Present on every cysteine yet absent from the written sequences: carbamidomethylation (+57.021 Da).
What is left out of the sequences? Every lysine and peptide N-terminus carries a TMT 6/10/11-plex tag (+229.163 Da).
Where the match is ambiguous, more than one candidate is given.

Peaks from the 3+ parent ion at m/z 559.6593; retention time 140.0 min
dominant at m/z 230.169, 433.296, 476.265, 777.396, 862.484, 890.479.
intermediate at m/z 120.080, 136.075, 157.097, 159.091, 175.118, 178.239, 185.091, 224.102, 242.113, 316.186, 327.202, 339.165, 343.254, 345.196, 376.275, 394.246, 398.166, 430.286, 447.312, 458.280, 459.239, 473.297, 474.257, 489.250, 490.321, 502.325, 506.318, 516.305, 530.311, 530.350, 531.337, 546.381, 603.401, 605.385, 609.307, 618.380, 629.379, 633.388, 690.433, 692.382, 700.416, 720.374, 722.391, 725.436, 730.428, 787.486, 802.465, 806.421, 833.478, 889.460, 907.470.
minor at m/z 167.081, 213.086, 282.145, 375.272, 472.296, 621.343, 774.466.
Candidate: LDFDGLPSGIGK, probability 99%
Modifications: only the fixed ones; Elemental formula: C71[13C]8H127N15[15N]2O22; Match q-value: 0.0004; Protein: FLII actin remodeling protein (FLII, A0ABI8AFV7); Protein positions: 280-291; Organism: Felis catus; Stretches of unproven order: F3-D4
Assignments: 376.275 y(1), 433.296 y(2), 546.381 y(3), 603.401 y(4), 690.433 y(5), 787.486 y(6), 394.246 y(6)^2, 343.254 b(1), 458.280 b(2), 720.374 b(4), 777.396 b(5), 890.479 b(6), 430.286 a(2), 692.382 a(4), 862.484 a(6), 224.102 int PSG-H2O, 242.113 int PSG, 120.080 imm(F), 230.169 tag ion

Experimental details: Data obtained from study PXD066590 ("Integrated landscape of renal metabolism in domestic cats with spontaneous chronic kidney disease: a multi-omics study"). Sample source (organism): Felis catus. Sample conditions: material: kidney cortex. The digestion used trypsin. Run on Orbitrap Fusion Lumos.